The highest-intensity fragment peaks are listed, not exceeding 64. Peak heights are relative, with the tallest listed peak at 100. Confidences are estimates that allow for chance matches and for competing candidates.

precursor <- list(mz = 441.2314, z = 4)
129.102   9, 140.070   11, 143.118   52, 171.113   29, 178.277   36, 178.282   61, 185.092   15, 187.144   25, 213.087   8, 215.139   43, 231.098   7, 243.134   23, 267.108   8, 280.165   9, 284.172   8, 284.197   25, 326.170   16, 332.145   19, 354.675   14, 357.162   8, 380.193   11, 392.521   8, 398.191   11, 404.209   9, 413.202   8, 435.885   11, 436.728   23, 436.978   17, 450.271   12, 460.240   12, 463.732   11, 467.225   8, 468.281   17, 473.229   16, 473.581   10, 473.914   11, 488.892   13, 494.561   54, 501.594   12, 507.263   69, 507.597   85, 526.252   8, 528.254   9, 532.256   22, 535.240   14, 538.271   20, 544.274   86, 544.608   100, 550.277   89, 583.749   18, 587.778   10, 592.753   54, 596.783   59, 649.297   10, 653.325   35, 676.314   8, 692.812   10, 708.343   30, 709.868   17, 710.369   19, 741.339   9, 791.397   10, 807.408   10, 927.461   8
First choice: IETLIHELHSEKPSE (very high)
PTMs: none
Chemical formula: C77H124N20O27
Monoisotopic mass: 1760.8945 Da
Share of listed intensity explained: 42%
Protein match: Ribosome-binding factor A (rbfA, P32731)
Position in protein: 103-117
Taxon: Bacillus subtilis
Measured neutral mass: 1760.896 Da
Stretches of unproven order: L8-H9, S10-E11, P13-E15
Fragment annotation:
* 550.277 = y14^3+
* 507.597 = y13^3+ isotope
* 507.263 = y13^3+
* 596.783 = y10^2+
* 215.139 = a2
* 653.325 = y11^2+
* 436.728 = prec-18^4+
* 243.134 = b2
* 710.369 = y12^2+ isotope
* 332.145 = y3
* 436.978 = prec-17^4+
* 709.868 = y12^2+
* 326.170 = b3-18
* 460.240 = y4
* 473.914 = y12^3+ isotope
* 435.885 = y11^3+
* 463.732 = y8^2+
* 398.191 = y10^3+
* 380.193 = internal IHE
* 587.778 = y10-18^2+
* 473.581 = y12^3+
* 528.254 = y9^2+
* 467.225 = internal ELHS
* 676.314 = y6
Probably mixed in: AVLPSLDDM(ox)VSAEHHK [z=4] - b2 171.113, y2 284.172, b3 284.197, b5 468.281, y6 708.343, y7 807.408

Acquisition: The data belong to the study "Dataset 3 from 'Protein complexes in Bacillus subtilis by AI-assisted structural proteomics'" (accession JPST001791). The specimen is from Bacillus subtilis subsp. subtilis str. 168. Sample conditions: strain: 168; material: cells, soluble proteome; treatment: in-cell crosslinking with DSSO; extract: crosslinked peptides enriched by cation exchange and size exclusion chromatography. The protein sample was treated with trypsin for digestion. Acquisition was done on Orbitrap Fusion Lumos.